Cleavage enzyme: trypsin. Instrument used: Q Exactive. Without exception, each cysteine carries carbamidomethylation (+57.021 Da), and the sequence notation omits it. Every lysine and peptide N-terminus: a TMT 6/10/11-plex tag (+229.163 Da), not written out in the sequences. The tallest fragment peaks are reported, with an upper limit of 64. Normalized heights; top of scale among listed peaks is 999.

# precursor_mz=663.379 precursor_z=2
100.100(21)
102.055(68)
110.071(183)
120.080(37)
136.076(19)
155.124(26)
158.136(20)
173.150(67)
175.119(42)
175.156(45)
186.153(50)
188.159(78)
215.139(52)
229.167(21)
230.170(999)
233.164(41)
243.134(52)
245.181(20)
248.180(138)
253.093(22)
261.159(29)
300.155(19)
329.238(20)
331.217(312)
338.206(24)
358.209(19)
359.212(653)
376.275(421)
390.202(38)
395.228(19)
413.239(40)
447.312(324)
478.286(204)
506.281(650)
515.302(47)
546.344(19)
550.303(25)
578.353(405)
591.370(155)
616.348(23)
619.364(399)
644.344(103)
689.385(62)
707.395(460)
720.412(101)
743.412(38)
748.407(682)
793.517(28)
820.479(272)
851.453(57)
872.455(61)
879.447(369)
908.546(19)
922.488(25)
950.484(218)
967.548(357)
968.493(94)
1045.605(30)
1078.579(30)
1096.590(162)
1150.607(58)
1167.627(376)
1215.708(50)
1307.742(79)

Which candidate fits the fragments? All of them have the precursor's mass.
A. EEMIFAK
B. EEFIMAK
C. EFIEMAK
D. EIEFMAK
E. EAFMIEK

C: EFIEMAK.

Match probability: 0.99
Identified fragments:
102.06  imm(E)
120.08  imm(F)
215.14  internal-IE-CO
230.17  tag ion
233.16  internal-FI-CO
243.13  internal-IE
261.16  internal-FI
331.22  a1
359.21  b1
376.28  y1
390.20  internal-FIE
447.31  y2
478.29  a2
506.28  b2
578.35  y3
591.37  a3
619.36  b3
689.39  y4-H2O
707.40  y4
720.41  a4
748.41  b4
820.48  y5
851.45  a5
879.45  b5
922.49  a6
950.48  b6
967.55  y6